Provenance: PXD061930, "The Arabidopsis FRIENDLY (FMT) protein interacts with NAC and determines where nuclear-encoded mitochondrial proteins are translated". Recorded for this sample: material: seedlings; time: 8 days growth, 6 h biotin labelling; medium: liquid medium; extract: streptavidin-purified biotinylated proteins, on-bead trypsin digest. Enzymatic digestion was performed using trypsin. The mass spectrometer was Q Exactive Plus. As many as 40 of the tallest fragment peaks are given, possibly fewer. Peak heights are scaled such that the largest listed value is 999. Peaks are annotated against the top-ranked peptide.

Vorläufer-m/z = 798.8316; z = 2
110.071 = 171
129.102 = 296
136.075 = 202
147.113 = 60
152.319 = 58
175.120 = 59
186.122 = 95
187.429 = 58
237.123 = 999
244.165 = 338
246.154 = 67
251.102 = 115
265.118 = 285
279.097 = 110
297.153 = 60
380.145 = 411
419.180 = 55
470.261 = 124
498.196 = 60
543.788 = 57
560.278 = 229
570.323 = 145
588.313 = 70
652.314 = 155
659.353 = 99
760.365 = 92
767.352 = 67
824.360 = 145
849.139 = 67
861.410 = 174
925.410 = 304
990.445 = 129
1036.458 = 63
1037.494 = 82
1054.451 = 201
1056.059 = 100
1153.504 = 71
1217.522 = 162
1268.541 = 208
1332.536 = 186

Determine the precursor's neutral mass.
Evaluating 2 × (m/z − 1.00728) gives 1595.649 Da.

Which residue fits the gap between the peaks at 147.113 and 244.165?
Observed difference: 97.052. Matching residue: proline (P). Residue mass: 97.053.

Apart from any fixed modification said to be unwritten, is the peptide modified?
Yes, deamidation on N8 and oxidation on M12.

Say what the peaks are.
y_1 (147.11), y_2 (244.17), y_6 (652.31), y_8 (824.36), y_9 (925.41), y_10 (1054.45), y_11 (1217.52), y_12 (1332.54), b_2 (265.12), b_3 (380.15), y_1-H2O (129.10), y_6-CH4SO (588.31), y_8-CH4SO (760.37), y_9-CH4SO (861.41), y_12-CH4SO (1268.54), a_2 (237.12), int. YD-CO (251.10), int. YD (279.10), Imm-Y (136.08)

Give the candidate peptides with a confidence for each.
TYDYETGN[Deamidated]GFGM[Oxidation]PK
Confidence: 0.98

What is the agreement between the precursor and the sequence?
+2.3 ppm, based on a calculated m/z of 798.8298.

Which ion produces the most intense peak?
That peak, m/z 237.123, is a_2: the first 2 residues (TY), charge 1+, minus CO.

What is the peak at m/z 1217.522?
m/z 1217.522 represents y_11, namely the last 11 residues (YETGNGFGMPK), charge 1+.